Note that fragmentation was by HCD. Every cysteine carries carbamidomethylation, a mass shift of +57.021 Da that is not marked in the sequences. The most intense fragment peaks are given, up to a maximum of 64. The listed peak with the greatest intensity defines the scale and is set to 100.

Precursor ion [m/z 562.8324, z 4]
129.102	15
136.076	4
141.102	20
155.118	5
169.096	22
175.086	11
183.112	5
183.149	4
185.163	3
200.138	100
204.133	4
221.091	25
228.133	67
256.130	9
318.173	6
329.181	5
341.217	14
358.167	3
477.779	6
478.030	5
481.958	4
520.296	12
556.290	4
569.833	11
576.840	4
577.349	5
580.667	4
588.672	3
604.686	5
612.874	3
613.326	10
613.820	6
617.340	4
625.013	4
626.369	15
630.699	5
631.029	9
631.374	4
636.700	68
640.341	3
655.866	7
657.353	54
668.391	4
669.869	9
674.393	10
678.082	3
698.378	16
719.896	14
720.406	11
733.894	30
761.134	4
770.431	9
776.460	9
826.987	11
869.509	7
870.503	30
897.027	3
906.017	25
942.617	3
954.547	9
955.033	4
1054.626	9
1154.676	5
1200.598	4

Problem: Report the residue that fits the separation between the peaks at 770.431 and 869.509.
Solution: The match is valine (V): gap 99.078, residue mass 99.068.

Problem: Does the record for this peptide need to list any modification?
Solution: No.

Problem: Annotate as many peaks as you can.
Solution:
204.13  y2+
318.17  y3+
657.35  y6+
329.18  y6++
770.43  y7+
869.51  y8+
1054.63  y10+
577.35  y11++
612.87  y12++
776.46  y16++
826.99  y17++
870.50  y18++
580.67  y18+++
906.02  y19++
954.55  y20++
636.70  y20+++
477.78  y20++++
674.39  y21+++
228.13  b2+
341.22  b3+
129.10  y1-H2O+
668.39  y13-NH3++
897.03  y19-H2O++
617.34  b14-H2O++
200.14  a2+
141.10  PA-CO internal
169.10  PA internal
256.13  PAS internal
478.03  y20++++ iso1

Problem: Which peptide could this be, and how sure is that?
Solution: NIIPASTGAAKAVGKVIPELNGK, probability 0.99